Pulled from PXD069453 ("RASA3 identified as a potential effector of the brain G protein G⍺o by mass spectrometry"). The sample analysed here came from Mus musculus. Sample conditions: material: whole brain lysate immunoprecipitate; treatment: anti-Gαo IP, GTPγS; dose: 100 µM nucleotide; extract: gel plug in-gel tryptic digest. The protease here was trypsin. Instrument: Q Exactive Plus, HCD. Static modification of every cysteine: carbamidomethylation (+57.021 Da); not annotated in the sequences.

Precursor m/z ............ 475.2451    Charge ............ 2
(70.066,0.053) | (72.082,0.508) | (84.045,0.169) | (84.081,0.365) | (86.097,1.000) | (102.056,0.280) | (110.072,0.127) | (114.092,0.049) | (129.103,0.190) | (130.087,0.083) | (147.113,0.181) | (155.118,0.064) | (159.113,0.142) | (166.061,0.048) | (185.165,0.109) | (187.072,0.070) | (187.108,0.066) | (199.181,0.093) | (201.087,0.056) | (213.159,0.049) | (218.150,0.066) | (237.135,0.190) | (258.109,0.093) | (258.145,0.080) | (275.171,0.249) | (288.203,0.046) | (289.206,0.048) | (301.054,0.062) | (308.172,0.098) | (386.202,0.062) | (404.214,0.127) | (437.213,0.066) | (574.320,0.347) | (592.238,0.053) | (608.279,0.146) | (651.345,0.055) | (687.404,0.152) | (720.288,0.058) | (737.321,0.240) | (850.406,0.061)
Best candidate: no peptide assigned